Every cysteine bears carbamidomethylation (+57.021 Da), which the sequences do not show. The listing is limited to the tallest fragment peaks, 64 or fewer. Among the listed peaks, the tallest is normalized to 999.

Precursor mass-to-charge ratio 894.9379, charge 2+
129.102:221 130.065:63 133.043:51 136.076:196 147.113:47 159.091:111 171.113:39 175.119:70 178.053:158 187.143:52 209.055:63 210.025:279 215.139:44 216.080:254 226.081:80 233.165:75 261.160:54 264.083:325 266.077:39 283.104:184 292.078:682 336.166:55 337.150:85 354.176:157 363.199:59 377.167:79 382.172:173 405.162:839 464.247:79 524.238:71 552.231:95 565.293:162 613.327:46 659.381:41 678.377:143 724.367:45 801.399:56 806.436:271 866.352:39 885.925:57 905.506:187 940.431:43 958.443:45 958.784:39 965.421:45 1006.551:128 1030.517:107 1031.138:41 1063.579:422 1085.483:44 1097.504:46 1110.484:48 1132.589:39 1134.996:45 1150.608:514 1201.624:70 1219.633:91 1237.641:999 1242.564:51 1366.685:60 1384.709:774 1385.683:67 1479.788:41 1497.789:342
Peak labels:
y(12): 1237.641
b(3): 405.162
y(13): 1384.709
b(2): 292.078
y(11): 1150.608
y(10): 1063.579
y(14): 1497.789
a(2): 264.083
y(7): 806.436
y(8): 905.506
y(5): 565.293
y(6): 678.377
y(9): 1006.551
b(4): 552.231
y(12)-H2O: 1219.633
a(3): 377.167
y(4): 464.247
internal LF-CO: 233.165
a(4): 524.238
y(1): 175.119
y(13)-H2O: 1366.685
y(3): 363.199
precursor-H2O^2+: 885.925
internal LF: 261.160
internal LT-CO: 187.143
a(1): 133.043
b(9)-H2O: 965.421
internal LT: 215.139
y(14)-H2O: 1479.788
y(11)-H2O: 1132.589
b(8)-H2O: 866.352
Likeliest peptide: CMLFSSGTVQLTTTSR
Est. probability: 0.99
Close rivals: -
Mods: only the fixed ones
Chemical formula: C74H125N21O26S2
Monoisotopic mass: 1787.8546 Da
Share of listed intensity explained: 69%
Protein match: PHD finger protein 6 (PHF6, Q8IWS0)
Position in protein: 242-257
Organism: Homo sapiens

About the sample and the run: Source species: Homo sapiens. Sample details: strain: HEK-293T; material: cells. Digestion was done with trypsin. How were the spectra acquired? On Q Exactive, using HCD.